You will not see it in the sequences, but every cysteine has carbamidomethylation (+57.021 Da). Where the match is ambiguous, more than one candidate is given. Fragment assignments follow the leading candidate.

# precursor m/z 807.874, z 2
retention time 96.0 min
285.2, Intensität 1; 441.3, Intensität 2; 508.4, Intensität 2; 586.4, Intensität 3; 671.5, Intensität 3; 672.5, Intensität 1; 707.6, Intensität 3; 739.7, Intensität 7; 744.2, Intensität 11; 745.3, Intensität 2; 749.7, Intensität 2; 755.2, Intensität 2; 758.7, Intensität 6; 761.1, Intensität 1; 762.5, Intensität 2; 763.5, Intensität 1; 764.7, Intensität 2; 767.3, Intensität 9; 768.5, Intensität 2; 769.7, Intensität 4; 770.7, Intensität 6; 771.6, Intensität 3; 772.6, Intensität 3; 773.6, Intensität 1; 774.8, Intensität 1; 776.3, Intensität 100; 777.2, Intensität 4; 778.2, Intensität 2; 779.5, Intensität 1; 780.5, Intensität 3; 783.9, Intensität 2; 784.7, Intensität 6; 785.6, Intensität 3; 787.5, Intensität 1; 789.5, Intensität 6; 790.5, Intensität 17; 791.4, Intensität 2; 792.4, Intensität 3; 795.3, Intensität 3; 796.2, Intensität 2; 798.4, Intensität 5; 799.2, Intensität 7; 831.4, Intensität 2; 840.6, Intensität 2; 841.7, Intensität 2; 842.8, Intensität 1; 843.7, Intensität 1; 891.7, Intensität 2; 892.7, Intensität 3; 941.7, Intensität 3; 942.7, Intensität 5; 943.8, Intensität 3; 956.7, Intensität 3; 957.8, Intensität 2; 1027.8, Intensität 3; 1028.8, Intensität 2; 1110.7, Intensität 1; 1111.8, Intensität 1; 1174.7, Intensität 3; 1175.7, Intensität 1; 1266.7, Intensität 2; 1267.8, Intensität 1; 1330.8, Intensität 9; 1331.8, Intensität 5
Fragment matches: 508.4 [y4]; 671.5 [y5 +Y]; 784.7 [y6 +I]; 956.7 [y8 +GD]; 1027.8 [y9 +A]; 1174.7 [y10 +M[Oxidation]]; 1330.8 [y12 +GV]; 739.7 [y13^2 +M[Oxidation]]; 831.4 [b8]; 799.2 [parent-H2O^2]; 672.5 [y5 M+1]; 785.6 [y6 M+1]; 957.8 [y8 M+1]; 1028.8 [y9 M+1]; 1175.7 [y10 M+1]; 1331.8 [y12 M+1]
Match: HM[Oxidation]GVM[Oxidation]AGDIYSVFR (confidence 90%)
Modified residues: oxidation on M2 and oxidation on M5 | Calculated monoisotopic mass: 1613.7330 Da | Share of listed intensity explained: 19% | Bonds covered: 8 of 13 | Protein match: Perilipin-2 (PLIN2, Q99541) | Observed mass: 1613.733 Da | Residues whose order the peaks leave open: G3-V4, G7-D8, S11-R14

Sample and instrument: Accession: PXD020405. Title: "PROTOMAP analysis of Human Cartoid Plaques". Sample origin: Homo sapiens. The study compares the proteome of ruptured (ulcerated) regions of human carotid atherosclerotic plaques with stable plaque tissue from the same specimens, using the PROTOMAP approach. Cleaved with trypsin. The experiment used CID for fragmentation. Expect fragment mass errors of up to 0.5 m/z.